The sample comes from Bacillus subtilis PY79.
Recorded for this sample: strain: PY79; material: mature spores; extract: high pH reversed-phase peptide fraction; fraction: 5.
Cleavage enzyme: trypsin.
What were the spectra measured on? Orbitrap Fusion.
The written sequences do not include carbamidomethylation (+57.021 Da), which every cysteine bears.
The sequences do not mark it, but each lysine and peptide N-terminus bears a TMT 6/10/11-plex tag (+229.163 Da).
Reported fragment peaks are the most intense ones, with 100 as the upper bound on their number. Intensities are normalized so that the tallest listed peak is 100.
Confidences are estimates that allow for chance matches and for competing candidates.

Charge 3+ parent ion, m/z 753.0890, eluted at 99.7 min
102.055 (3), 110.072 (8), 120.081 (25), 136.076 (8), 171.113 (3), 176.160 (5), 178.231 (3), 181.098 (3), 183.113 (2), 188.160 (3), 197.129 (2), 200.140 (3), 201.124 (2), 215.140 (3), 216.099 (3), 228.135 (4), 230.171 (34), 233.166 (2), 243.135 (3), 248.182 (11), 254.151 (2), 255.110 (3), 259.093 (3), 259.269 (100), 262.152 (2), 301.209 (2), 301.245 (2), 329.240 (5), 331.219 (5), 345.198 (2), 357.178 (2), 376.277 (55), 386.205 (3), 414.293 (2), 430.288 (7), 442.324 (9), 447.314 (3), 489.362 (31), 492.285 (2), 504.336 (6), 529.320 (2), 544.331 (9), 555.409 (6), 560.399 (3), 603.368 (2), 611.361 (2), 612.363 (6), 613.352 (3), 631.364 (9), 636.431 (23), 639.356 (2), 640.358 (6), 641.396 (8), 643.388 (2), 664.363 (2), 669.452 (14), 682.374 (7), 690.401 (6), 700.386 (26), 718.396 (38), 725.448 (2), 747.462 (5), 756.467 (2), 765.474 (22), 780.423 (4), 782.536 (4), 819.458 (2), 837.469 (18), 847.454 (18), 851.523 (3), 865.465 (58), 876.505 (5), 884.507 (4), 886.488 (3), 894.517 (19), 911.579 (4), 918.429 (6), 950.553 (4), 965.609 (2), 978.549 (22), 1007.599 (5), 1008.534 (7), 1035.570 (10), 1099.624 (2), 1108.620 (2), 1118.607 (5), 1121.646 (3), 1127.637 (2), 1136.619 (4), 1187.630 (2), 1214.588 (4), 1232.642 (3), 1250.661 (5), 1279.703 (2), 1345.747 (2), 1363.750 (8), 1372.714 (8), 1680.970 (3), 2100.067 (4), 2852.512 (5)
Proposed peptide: TVNSSFIGTNLEEFLK - almost certain, 99%
PTMs: only the fixed ones; Elemental formula: C97[13C]8H167N21[15N]2O31; Monoisotopic mass: 2256.2407 Da; Precursor error: +2.0 ppm; Backbone bonds with an ion: 15 of 15; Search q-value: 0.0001; Species: Bacillus subtilis
Peaks accounted for: 865.465 [b6], 376.277 [y1], 718.396 [b5], 230.171 [whole tag], 489.362 [y2], 700.386 [b5-H2O], 120.081 [imm F], 636.431 [y3], 978.549 [b7], 765.474 [y4], 894.517 [y5], 837.469 [a6], 847.454 [b6-H2O], 1035.570 [b8], 631.364 [b4], 544.331 [b3], 1363.750 [b11], 430.288 [b2], 640.358 [y9++], 690.401 [a5], 1007.599 [y6], 1250.661 [b10], 876.505 [y5-H2O], 331.219 [b1], 747.462 [y4-H2O], 1118.607 [b9-H2O], 950.553 [a7], 1136.619 [b9], 228.135 [int(NL)], 171.113 [int(IG)], 216.099 [int(TN)], 102.055 [imm E], 200.140 [int(NL-CO)], 243.135 [int(LE)], 215.140 [int(LE-CO)], 259.093 [int(EE)], 613.352 [b4-H2O], 1232.642 [b10-H2O], 386.205 [int(IGTN)], 1121.646 [y7], 1279.703 [y9], 603.368 [a4], 357.178 [int(NLE)], 1345.747 [b11-H2O], 1108.620 [a9]